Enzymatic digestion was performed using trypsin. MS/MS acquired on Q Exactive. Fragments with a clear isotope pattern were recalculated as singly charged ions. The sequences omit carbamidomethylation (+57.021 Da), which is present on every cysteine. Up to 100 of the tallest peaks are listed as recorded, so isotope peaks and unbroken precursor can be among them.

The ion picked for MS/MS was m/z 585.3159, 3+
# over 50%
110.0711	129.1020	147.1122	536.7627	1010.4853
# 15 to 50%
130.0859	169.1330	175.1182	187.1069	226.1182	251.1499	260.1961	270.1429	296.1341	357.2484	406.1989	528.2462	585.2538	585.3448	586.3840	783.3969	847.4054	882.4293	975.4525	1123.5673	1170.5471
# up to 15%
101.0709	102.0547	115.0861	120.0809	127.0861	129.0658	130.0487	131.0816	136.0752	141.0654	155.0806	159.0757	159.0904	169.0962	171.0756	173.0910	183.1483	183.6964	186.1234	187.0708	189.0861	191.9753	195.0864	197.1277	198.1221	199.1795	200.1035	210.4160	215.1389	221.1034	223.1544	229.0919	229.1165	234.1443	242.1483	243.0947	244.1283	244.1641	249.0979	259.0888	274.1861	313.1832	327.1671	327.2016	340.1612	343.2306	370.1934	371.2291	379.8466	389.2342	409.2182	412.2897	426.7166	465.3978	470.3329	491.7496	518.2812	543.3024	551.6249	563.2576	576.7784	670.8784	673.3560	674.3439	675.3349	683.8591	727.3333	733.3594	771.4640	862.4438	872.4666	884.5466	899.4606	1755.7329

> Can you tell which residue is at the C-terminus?
Lysine (K)

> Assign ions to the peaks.
147.1122 [y1 +K], 260.1961 [y2 +I], 389.2342 [y3 +E], 518.2812 [y4 +E], 673.3560 [y11^2], 159.0757 [b2 +TG], 296.1341 [b3 +H], 409.2182 [b4 +I], 406.1989 [b7^2 +HQH], 882.4293 [b8 +A], 1010.4853 [b9 +Q], 1123.5673 [b10 +L], 129.1020 [y1-H2O], 130.0859 [y1-NH3], 371.2291 [y3-H2O], 141.0654 [b2-H2O], 131.0816 [a2], 313.1832 [int. AQL], 101.0709 [immonium Q], 102.0547 [immonium E], 110.0711 [immonium H]

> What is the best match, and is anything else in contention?
TGHIHQHAQLIEEIK [99%]